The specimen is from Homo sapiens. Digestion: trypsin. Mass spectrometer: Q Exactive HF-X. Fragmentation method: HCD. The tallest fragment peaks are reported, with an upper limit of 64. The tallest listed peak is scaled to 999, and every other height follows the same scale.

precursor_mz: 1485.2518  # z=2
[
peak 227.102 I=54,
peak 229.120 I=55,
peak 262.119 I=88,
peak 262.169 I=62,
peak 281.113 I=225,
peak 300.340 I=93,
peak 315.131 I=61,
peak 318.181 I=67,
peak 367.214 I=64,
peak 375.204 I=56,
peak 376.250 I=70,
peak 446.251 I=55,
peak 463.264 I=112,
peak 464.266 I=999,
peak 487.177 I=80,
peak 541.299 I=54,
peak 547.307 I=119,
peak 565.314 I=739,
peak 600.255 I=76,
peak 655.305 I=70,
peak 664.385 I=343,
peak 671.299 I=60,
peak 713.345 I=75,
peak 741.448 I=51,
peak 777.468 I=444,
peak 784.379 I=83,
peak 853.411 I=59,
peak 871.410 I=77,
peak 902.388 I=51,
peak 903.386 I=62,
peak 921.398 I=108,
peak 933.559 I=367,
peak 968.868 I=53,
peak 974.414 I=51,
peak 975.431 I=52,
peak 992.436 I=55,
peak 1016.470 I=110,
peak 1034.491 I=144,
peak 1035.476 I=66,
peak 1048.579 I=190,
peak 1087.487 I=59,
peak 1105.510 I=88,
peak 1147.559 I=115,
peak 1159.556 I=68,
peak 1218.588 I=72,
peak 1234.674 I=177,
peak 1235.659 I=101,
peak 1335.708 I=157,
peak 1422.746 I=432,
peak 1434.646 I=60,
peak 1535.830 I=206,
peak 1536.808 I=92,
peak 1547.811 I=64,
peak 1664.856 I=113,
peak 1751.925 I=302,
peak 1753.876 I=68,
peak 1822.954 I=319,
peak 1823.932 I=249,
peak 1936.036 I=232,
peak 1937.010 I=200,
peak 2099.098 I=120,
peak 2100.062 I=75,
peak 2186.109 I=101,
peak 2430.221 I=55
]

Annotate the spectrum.
y2-18 262.169, int GQE 315.131, y3 367.214, y4-18 446.251, y4 464.266, b5 541.299, y5-18 547.307, y5 565.314, y6 664.385, b7 713.345, y7 777.468, b8 784.379, b9-18 853.411, b9 871.410, y9 933.559, b10-18 1016.470, b10 1034.491, y10 1048.579, b11 1147.559, b12 1218.588, y11 1234.674, y12 1335.708, y13 1422.746, y14 1535.830, y15 1664.856, y16 1751.925, y17 1822.954, y18 1936.036, y19 2099.098, y20 2186.109

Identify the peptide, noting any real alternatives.
ILGQEGDASYLASEISTWDGVIVTPSEK(+4.03)
Estimated confidence: 0.99
Other contenders: -

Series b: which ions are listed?
b5, b7, b8, b9, b10, b11 and b12.

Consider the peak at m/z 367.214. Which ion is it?
The m/z 367.214 peak is y3, meaning the last 3 residues (SEK), charge 1+.

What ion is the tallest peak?
You are looking at y4 at m/z 464.266, which corresponds to the last 4 residues (PSEK), charge 1+.

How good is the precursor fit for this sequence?
Referenced to the computed m/z of 1485.2500, the error is +1.2 ppm.